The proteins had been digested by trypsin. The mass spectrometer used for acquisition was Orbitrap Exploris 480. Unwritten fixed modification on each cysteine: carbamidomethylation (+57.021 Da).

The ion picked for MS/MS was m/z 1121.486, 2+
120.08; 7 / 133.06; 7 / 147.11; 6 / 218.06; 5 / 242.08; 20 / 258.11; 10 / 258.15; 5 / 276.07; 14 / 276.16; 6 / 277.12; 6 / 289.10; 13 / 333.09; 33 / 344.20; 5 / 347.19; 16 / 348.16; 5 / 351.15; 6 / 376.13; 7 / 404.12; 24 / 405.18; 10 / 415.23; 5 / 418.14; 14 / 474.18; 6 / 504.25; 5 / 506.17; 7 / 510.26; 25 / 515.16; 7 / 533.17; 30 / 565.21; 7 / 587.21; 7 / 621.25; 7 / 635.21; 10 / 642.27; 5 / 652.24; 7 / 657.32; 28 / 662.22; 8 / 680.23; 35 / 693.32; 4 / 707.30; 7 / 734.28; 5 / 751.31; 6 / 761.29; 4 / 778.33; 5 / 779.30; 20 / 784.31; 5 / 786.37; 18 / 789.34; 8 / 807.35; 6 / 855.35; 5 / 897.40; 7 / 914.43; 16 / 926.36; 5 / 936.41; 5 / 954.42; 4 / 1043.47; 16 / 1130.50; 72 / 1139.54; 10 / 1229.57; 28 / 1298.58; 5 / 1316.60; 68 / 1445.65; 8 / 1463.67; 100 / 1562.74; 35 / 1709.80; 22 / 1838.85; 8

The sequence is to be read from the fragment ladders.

Taking the precursor at m/z 1121.486 with its charge of 2+, we get a neutral mass of 2240.957 Da.

Take water plus a proton (19.018) as the start and read the y series from the C-terminus:
y1 147.11: +128.09 = K
y2 276.16: +129.05 = E
y3 347.19: +71.03 = A
y4 510.26: +163.07 = Y
y5 657.32: +147.06 = F
y6 786.37: +129.05 = E
y7 914.43: +128.06 = Q
y8 1043.47: +129.04 = E
y9 1130.50: +87.03 = S
y10 1229.57: +99.07 = V
y11 1316.60: +87.03 = S
y12 1463.67: +147.07 = F
y13 1562.74: +99.07 = V
y14 1709.80: +147.06 = F
y15 1838.85: +129.05 = E
Last y -> MH+ (whole peptide): 403.11 = an open gap

The b series is read from the N-terminus and starts from a proton (1.007):
b2 276.07: +275.06 = a mass that would fit C(+57.02) + D
b3 333.09: +57.02 = G
b4 404.12: +71.03 = A
b5 533.17: +129.05 = E
b6 680.23: +147.06 = F
b7 779.30: +99.07 = V
b8 926.36: +147.06 = F

Reading, N- to C-terminus: <275.06>GAEFVFSVSEQEFYAEK (unresolved stretches are given as masses).

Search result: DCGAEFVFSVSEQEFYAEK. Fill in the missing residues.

275.06 = DC(cam) (calculated 275.058)
Its calculated mass is 2240.957 Da, and the precursor gives 2240.957.

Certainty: 0.99
Assignments:
  147.11 y(1)
  276.16 y(2)
  347.19 y(3)
  510.26 y(4)
  657.32 y(5)
  786.37 y(6)
  914.43 y(7)
  1043.47 y(8)
  1130.50 y(9)
  1229.57 y(10)
  1316.60 y(11)
  1463.67 y(12)
  1562.74 y(13)
  1709.80 y(14)
  1838.85 y(15)
  276.07 b(2)
  333.09 b(3)
  404.12 b(4)
  533.17 b(5)
  680.23 b(6)
  779.30 b(7)
  926.36 b(8)
  258.15 y(2)-H2O
  897.40 y(7)-NH3
  1298.58 y(11)-H2O
  1445.65 y(12)-H2O
  515.16 b(5)-H2O
  662.22 b(6)-H2O
  761.29 b(7)-H2O
  376.13 a(4)
  652.24 a(6)
  751.31 a(7)
  218.06 internal CG
  258.11 internal EQ
  277.12 internal EF
  289.10 internal CGA
  348.16 internal AEF
  405.18 internal QEF
  418.14 internal CGAE
  474.18 internal SEQE
  120.08 immonium F